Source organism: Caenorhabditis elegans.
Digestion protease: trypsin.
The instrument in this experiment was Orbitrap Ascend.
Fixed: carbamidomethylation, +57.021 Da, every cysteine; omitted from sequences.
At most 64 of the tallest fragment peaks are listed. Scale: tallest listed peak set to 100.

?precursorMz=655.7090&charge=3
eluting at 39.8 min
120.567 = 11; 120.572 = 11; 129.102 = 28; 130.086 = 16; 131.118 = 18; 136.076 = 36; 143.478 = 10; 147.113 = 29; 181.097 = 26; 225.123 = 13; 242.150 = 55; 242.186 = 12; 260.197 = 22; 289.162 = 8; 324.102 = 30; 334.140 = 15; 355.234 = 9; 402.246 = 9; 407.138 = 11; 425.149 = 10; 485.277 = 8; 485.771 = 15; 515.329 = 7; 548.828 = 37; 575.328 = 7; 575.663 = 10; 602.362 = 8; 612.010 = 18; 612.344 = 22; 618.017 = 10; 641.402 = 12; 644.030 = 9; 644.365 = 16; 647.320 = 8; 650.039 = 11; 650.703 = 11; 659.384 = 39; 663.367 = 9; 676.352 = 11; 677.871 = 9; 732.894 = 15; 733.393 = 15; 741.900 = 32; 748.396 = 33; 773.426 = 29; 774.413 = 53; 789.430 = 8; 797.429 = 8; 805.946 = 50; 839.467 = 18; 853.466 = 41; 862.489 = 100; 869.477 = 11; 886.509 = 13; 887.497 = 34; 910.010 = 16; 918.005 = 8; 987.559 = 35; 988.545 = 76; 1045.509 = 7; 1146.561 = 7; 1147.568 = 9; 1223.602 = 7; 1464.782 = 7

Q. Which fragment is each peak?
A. y1+ +K 147.113 | y2+ +I 260.197 | y6+ 641.402 | y10++ 548.828 | y12++ +EE 677.871 | y13++ +Q 741.900 | y14++ +K 805.946 | y15++ +L 862.489 | y15+++ 575.328 | y16+++ +Q 618.017 | b2+ +LQ 242.150 | b3+ +L 355.234 | b7+ 869.477 | b13++ 748.396 | b15++ +PI 853.466 | b16++ +I 910.010 | y1-H2O+ 129.102 | y1-NH3+ 130.086 | y2-H2O+ 242.186 | y13-H2O+ 1464.782 | y13-H2O++ 732.894 | y13-NH3++ 733.393 | y14-NH3++ 797.429 | y16-NH3++ 918.005 | b2-NH3+ 225.123 | parent-NH3+++ 650.039 | y15+++ isotope 575.663

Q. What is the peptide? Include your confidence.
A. LQLKQEEIRADNGPIIK (prob. 0.99)